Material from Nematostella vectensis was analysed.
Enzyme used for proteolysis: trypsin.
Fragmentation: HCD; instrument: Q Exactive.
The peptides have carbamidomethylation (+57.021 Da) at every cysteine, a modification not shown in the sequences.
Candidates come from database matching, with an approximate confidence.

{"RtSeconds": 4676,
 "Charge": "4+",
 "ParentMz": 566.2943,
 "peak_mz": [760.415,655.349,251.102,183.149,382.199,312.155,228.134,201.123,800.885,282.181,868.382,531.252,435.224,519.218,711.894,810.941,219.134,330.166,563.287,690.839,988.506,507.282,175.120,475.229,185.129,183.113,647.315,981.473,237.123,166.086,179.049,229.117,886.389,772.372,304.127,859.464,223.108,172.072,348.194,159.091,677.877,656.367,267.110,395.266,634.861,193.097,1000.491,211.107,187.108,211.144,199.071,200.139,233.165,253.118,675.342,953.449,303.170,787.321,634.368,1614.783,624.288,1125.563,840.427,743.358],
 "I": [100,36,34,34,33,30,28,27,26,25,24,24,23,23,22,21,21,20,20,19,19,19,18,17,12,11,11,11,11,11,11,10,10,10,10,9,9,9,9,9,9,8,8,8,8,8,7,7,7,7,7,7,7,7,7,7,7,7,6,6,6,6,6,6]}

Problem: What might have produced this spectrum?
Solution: LNGGDGQTPIAIHEVIKHESF
Match probability: 99%

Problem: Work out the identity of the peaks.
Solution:
| m/z | ion |
|---|---|
| 166.086 | y1 |
| 200.139 | a2 |
| 211.107 | b2-NH3 |
| 228.134 | b2 |
| 253.118 | y2 |
| 282.181 | internal PIA |
| 395.266 | internal PIAI |
| 507.282 | y13(3+) |
| 519.218 | y4 |
| 563.287 | y9(2+) |
| 647.315 | y5 |
| 655.349 | y11(2+) |
| 711.894 | y12(2+) |
| 760.415 | y13(2+) |
| 810.941 | y14(2+) |
| 859.464 | y7 |
| 988.506 | y8 |
| 1125.563 | y9 |

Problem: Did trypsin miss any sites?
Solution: The sequence shows 1: after K17.

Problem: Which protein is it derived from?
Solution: Peptidase S1 domain-containing protein (NEMVEDRAFT_v1g83864, A7RJF4), residues 67 to 87.